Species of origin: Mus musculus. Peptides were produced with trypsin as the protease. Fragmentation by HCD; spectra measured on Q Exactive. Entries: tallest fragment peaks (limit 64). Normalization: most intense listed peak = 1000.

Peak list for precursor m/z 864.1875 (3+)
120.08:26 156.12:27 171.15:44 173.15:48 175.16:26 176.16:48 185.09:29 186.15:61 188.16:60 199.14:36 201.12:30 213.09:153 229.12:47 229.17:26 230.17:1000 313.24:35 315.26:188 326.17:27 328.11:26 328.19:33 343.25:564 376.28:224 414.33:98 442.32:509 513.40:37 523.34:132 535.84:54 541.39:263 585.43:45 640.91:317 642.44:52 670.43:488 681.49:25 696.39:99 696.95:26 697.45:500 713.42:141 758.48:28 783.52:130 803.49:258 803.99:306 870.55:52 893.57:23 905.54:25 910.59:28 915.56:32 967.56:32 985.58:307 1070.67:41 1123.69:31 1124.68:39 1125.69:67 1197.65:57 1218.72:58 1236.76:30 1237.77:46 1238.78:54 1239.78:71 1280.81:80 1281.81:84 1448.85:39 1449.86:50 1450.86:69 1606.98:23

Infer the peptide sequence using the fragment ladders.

From precursor m/z 864.1875 and charge 3+, the neutral mass comes to 2589.541 Da.

y series, read from the C-terminus, beginning at water plus a proton (19.018):
y1 376.28: +357.26 = K(+229.16)
y2 523.34: +147.06 = F
y3 713.42: +190.08 = W(+3.99)
y4 1070.67: +357.25 = K(+229.16)
y6 1280.81: +210.14 = perhaps L/I + P (order unknown)
Intact peptide (MH+) less the final y ion: 1309.74 = unidentified residues

Beginning at a proton (1.007), read the b ions from the N-terminus:
b1 343.25: +342.24 = L/I with the terminal +229.16
b2 442.32: +99.07 = V
b3 541.39: +99.07 = V
b4 670.43: +129.04 = E
b5 783.52: +113.09 = L/I
b6 870.55: +87.03 = S
b7 985.58: +115.03 = D
b9 1197.65: +212.07 = perhaps D + P (order unknown)

Joining the ladders at b 1197.65 and y 1280.81: 113.10 = L/I

The steps fix (tmt)-LVVELSD(212.07 Da)L(210.14 Da)K(tmt)W(kyn)FK(tmt), where a mass stands for residues that they leave open. L is written for L/I.

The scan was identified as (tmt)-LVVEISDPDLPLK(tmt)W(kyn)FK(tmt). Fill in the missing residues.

212.07 Da is PD, whose residues add up to 212.080.
210.14 Da is PL, whose residues add up to 210.137.
Total: 2589.539 Da calculated, 2589.541 Da from the precursor.

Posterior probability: 90%
Matched peaks: 376.28 [y1], 523.34 [y2], 713.42 [y3], 1070.67 [y4], 535.84 [y4^2], 1280.81 [y6], 640.91 [y6^2], 697.45 [y7^2], 803.49 [y9^2], 343.25 [b1], 442.32 [b2], 541.39 [b3], 670.43 [b4], 783.52 [b5], 870.55 [b6], 985.58 [b7], 1197.65 [b9], 696.39 [y3-NH3], 967.56 [b7-H2O], 315.26 [a1], 414.33 [a2], 513.40 [a3], 642.44 [a4], 171.15 [int. VV-CO], 185.09 [int. DP-CO], 199.14 [int. VV], 201.12 [int. IS], 213.09 [int. DP], 229.12 [int. VE], 326.17 [int. PDL], 328.11 [int. DPD], 328.19 [int. VVE], 681.49 [int. LPLK(tmt)], 758.48 [int. PLK(tmt)W(kyn)], 893.57 [int. PDLPLK(tmt)], 905.54 [int. PLK(tmt)W(kyn)F], 120.08 [imm(F)], 230.17 [intact tag], 803.99 [y9^2 13C], 1281.81 [y6 13C]